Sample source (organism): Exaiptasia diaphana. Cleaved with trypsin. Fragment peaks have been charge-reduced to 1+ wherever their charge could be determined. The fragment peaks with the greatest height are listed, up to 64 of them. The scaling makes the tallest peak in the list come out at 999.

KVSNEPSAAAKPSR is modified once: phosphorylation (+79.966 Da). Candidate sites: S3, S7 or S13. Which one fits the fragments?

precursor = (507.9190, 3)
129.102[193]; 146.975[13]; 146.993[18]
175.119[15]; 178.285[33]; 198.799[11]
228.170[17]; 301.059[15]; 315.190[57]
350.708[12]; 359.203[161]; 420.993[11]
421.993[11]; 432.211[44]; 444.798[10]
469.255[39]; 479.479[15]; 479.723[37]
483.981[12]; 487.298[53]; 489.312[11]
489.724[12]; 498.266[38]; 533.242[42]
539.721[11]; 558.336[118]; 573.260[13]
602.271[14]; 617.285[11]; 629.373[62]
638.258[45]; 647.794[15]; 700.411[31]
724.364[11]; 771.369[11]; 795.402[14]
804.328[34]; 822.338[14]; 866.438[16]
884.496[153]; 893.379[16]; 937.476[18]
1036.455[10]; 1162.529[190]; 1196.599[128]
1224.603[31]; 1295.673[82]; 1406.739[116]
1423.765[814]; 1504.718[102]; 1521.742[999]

Compatible with b5 at 638.258 and y9 at 884.496: S3. Not compatible: S7. Compatible with y3 at 359.203, y5 at 558.336 and y9 at 884.496: S3. Not compatible: S13. The modification resides on S3; written in full, KVS(ph)NEPSAAAKPSR.

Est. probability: 99%
Assigned peaks: 175.119 = y1, 228.170 = b2, 315.190 = y6++, 350.708 = y7++, 359.203 = y3, 487.298 = y4, 498.266 = y10-H2O++, 558.336 = y5, 629.373 = y6, 638.258 = b5, 647.794 = y12++, 700.411 = y7, 724.364 = b7-H3PO4, 795.402 = b8-H3PO4, 804.328 = b7-H2O, 822.338 = b7, 866.438 = b9-H3PO4, 884.496 = y9, 893.379 = b8, 937.476 = b10-H3PO4, 1196.599 = y12-H3PO4, 1295.673 = y13-H3PO4, 1521.742 = p